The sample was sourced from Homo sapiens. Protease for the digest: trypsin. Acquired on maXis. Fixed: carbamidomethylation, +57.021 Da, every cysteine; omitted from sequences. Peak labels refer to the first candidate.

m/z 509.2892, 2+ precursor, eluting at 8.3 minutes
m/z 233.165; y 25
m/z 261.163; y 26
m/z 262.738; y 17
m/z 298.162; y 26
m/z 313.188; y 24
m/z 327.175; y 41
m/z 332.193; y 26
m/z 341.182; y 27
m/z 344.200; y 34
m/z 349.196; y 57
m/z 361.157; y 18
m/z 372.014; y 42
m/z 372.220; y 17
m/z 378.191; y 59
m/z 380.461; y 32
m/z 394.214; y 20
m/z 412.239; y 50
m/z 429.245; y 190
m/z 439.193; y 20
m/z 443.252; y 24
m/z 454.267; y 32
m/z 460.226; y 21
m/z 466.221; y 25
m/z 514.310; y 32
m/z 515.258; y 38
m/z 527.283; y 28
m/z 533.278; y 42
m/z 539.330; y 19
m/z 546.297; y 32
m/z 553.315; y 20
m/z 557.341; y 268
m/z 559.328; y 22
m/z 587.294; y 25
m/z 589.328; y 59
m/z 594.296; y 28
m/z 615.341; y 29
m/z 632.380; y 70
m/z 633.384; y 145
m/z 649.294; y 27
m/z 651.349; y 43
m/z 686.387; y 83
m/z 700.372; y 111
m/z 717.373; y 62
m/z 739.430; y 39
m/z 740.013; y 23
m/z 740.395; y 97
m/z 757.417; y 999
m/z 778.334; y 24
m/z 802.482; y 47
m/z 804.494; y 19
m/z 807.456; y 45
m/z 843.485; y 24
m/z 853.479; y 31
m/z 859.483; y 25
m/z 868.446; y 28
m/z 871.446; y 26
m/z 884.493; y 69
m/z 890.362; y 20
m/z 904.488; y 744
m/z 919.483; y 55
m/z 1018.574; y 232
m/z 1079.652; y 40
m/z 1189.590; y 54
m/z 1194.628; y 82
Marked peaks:
372.220	y3 +PQK
429.245	y4 +G
557.341	y5 +K
686.387	y6 +E
757.417	y7 +A
904.488	y8 +F
261.163	b2 +IF
332.193	b3 +A
589.328	b5 +EK
740.395	y7-NH3
233.165	a2
Possible peptides:
1. IFAEKGPQK - 99%
Modifications: none
Molecular formula: C47H76N12O13
Calculated mass: 1016.5655 Da
Precursor error: -1.6 ppm
Explained intensity: 53%
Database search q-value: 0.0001